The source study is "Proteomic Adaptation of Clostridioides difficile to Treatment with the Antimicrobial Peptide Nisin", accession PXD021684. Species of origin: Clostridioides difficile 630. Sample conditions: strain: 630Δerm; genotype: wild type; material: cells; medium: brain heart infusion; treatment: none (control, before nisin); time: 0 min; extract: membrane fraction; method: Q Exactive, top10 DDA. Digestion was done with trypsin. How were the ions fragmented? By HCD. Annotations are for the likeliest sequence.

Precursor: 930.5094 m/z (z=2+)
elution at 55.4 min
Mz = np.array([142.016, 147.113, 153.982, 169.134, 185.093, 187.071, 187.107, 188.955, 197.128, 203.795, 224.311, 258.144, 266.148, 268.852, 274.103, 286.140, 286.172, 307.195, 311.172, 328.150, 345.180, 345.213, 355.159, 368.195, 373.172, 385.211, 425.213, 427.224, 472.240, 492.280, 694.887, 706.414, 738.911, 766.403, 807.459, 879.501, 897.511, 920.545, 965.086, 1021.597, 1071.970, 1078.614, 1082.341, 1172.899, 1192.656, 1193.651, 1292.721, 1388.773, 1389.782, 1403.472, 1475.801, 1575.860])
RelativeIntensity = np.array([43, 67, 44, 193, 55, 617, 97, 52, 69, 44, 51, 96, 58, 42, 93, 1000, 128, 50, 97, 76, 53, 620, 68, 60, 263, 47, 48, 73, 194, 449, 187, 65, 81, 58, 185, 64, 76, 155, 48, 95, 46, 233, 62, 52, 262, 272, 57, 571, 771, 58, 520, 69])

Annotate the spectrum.
| m/z | ion |
|---|---|
| 147.113 | y1 +K |
| 345.213 | y3 +PT |
| 492.280 | y4 +F |
| 706.414 | y6 +TI |
| 807.459 | y7 +T |
| 920.545 | y8 +I |
| 1021.597 | y9 +T |
| 1078.614 | y10 +G |
| 1192.656 | y11 +N |
| 1388.773 | y13 +PV |
| 694.887 | y13(2+) |
| 1475.801 | y14 +S |
| 187.071 | b2 +GE |
| 286.140 | b3 +V |
| 385.211 | b4 +V |
| 472.240 | b5 +S |
| 258.144 | a3 |
| 169.134 | internal PV-28 |
| 185.093 | internal SP |
| 187.107 | internal VS |
| 197.128 | internal PV |
| 311.172 | internal PVN |
| 368.195 | internal PVNG |
| 1193.651 | y11 iso1 |
| 1389.782 | y13 iso1 |

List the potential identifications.
GEVVSPVNGTITTIFPTK (0.99)

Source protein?
PTS system, beta-glucoside-specific IIABC component, bglF5 (bglF5, Q184X5), residues 502 to 519.

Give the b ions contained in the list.
b2, b3, b4 and b5.

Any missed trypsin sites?
The peptide contains none.